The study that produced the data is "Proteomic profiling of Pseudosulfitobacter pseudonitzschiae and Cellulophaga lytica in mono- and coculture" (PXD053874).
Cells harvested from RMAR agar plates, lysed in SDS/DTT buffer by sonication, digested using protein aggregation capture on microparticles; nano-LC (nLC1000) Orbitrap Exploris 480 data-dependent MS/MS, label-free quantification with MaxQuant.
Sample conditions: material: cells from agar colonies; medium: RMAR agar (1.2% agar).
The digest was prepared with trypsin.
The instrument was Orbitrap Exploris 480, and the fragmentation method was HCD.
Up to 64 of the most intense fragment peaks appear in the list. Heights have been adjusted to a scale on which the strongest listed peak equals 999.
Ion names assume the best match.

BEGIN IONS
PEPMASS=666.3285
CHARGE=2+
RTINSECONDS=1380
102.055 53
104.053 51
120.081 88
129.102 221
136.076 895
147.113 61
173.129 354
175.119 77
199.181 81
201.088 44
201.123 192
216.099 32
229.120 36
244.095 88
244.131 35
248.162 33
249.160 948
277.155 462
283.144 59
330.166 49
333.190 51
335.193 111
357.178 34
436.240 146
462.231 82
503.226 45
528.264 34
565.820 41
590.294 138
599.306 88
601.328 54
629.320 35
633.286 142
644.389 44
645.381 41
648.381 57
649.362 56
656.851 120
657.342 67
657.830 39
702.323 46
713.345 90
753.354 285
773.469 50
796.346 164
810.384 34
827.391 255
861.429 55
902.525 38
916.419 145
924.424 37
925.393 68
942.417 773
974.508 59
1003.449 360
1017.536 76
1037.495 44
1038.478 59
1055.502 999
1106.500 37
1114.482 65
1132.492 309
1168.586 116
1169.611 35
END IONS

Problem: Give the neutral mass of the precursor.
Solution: 1330.642 Da; that is (m/z − 1.00728) times 2.

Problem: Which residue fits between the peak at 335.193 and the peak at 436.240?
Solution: gap=101.047; residue=threonine (T); residue mass=101.048

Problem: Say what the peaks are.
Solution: 147.113: y1 +K; 248.162: y2 +T; 335.193: y3 +S; 436.240: y4 +T; 599.306: y5 +Y; 713.345: y6 +N; 357.178: y6++; 827.391: y7 +N; 942.417: y8 +D; 1055.502: y9 +I; 1168.586: y10 +L; 277.155: b2 +YL; 129.102: y1-H2O; 925.393: y8-NH3; 1037.495: y9-H2O; 1038.478: y9-NH3; 249.160: a2; 229.120: internal ID; 136.076: immonium Y

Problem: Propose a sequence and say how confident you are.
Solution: YLIDNNYTSTK
Certainty: 0.99
Competing matches: none
Probably co-isolated: SLESYYQETGR (2+, m/z 666.81): 175.119: y1; 201.123: b2; 330.166: b3; 333.190: y3; 462.231: y4; 590.294: y5; 753.354: y6; 916.419: y7; 1003.449: y8; 1132.492: y9